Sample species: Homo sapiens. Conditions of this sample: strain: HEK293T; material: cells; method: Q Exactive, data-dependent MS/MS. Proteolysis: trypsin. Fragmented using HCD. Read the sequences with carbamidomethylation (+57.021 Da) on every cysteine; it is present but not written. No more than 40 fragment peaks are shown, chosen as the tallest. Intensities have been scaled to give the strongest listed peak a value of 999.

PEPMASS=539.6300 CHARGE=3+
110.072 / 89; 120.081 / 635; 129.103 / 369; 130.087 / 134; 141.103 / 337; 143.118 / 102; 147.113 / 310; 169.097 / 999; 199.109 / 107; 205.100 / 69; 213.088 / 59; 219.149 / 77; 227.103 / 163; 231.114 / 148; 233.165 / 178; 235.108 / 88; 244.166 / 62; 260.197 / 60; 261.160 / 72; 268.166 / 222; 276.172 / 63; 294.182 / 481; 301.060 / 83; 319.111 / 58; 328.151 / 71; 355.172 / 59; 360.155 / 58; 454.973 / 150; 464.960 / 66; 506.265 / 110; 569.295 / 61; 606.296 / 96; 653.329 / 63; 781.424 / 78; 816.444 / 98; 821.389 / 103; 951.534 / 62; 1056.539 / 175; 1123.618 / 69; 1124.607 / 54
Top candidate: PAVPETAGIKFPDFK
Conf.: 0.99
Alternative assignments: -
Modified residues: none
Calculated mass: 1615.8610 Da
Error: +4.4 ppm
Bonds covered: 9 of 14
From protein: DNA methyltransferase 1-associated protein 1 (DMAP1, Q9NPF5)
Residues: 302-316
Order taken from the database: P1-A2, P4-E5, T6-A7, G8-I9, P12-D13
Ion assignments:
110.072 / 89 "?"; 120.081 / 635 "immonium F"; 129.103 / 369 "y1-H2O"; 130.087 / 134 "y1-NH3"; 141.103 / 337 "a2"; 143.118 / 102 "?"; 147.113 / 310 "y1"; 169.097 / 999 "b2"; 199.109 / 107 "int. PE-CO"; 205.100 / 69 "?"; 213.088 / 59 "int. PD"; 219.149 / 77 "?"; 227.103 / 163 "int. PE"; 231.114 / 148 "?"; 233.165 / 178 "?"; 235.108 / 88 "?"; 244.166 / 62 "?"; 260.197 / 60 "?"; 261.160 / 72 "?"; 268.166 / 222 "b3"; 276.172 / 63 "y2-H2O"; 294.182 / 481 "y2"; 301.060 / 83 "?"; 319.111 / 58 "?"; 328.151 / 71 "int. PET"; 355.172 / 59 "?"; 360.155 / 58 "int. FPD"; 454.973 / 150 "?"; 464.960 / 66 "?"; 506.265 / 110 "y4"; 569.295 / 61 "int. PETAGI"; 606.296 / 96 "?"; 653.329 / 63 "y5"; 781.424 / 78 "y6"; 816.444 / 98 "?"; 821.389 / 103 "?"; 951.534 / 62 "y8"; 1056.539 / 175 "?"; 1123.618 / 69 "y10"; 1124.607 / 54 "?"